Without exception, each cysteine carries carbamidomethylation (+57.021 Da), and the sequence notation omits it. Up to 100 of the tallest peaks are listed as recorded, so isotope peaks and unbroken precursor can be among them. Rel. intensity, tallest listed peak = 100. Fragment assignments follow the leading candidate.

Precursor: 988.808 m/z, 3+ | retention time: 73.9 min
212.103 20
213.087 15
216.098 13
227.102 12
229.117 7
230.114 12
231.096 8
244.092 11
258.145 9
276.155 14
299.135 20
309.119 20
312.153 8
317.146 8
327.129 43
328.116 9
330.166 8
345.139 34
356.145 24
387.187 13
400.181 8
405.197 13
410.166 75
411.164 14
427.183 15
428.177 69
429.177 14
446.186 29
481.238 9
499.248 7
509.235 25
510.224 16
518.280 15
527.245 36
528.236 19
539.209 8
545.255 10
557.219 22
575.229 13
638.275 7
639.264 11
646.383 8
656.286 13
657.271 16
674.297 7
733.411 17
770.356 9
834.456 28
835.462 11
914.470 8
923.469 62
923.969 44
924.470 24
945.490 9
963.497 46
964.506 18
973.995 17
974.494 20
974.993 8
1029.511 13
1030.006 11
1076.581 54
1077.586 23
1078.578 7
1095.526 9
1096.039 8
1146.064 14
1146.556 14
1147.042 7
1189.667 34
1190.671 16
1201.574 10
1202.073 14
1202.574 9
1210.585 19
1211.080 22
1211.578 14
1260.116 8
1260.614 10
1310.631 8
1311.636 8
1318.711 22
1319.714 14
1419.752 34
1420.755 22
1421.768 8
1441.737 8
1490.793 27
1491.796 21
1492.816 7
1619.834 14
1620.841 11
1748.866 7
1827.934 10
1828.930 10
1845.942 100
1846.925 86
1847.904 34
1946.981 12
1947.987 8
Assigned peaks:
y2 276.155
y3 405.197
y4 518.280
y5 646.383
y6 733.411
y7 834.456
y8 963.497
y9 1076.581
y10 1189.667
y11 1318.711
y12 1419.752
y13 1490.793
y14 1619.834
y15 1748.866
y16 1845.942
y16^2+ 923.469
y17 1946.981
y17^2+ 973.995
y19^2+ 1095.526
y20^2+ 1146.064
y21^2+ 1210.585
y22^2+ 1260.116
y23^2+ 1310.631
b3 345.139
b4 446.186
b5 545.255
b6 674.297
y2-H2O 258.145
y3-H2O 387.187
y8-H2O 945.490
y16-H2O 1827.934
y16-H2O^2+ 914.470
y18-NH3^2+ 1029.511
y21-H2O^2+ 1201.574
b3-H2O 327.129
b3-NH3 328.116
b4-H2O 428.177
b5-H2O 527.245
b5-NH3 528.236
b6-H2O 656.286
b6-NH3 657.271
a3 317.146
int(QT-H2O) 212.103
int(ET-H2O) 213.087
int(SQ) 216.098
int(PE) 227.102
int(VE) 229.117
int(QT) 230.114
int(ET) 231.096
int(DQ) 244.092
int(TVE-H2O) 312.153
int(TVE) 330.166
int(PEE) 356.145
int(PEEA) 427.183
b4-H2O isotope 429.177
y7 isotope 835.462
y16^2+ isotope 923.969
y16^2+ 2nd isotope 924.470
y8 isotope 964.506
y17^2+ isotope 974.494
y17^2+ 2nd isotope 974.993
y18-NH3^2+ isotope 1030.006
y9 isotope 1077.586
y20^2+ isotope 1146.556
y10 isotope 1190.671
y21-H2O^2+ isotope 1202.073
y21-H2O^2+ 2nd isotope 1202.574
y21^2+ isotope 1211.080
y21^2+ 2nd isotope 1211.578
y22^2+ isotope 1260.614
y11 isotope 1319.714
y12 isotope 1420.755
y12 2nd isotope 1421.768
y13 isotope 1491.796
y14 isotope 1620.841
y16-H2O isotope 1828.930
y17 isotope 1947.987
First choice: ESQTVETDQTPEEATEIIETSKIEEK (confidence 99%)
Chemical formula: C123H202N30O54
Calculated mass: 2963.3983 Da
Precursor neutral mass: 2963.402 Da

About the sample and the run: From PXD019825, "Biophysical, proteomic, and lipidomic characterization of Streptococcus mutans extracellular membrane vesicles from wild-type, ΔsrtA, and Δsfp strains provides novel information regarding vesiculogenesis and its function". Source species: Streptococcus mutans serotype C. Streptococcus mutans wild type and deletion mutants of sortase A and the 4'-phosphopantetheinyl transferase Sfp were compared. These runs are the proteomes of cytoplasmic membrane preparations from each strain. The design tests how the gene deletions change the membrane proteome. Sample conditions: material: cytoplasmic membrane; medium: Terleckyj defined medium; genotype: sfp deletion. enzyme=trypsin. Data were collected on Q Exactive HF.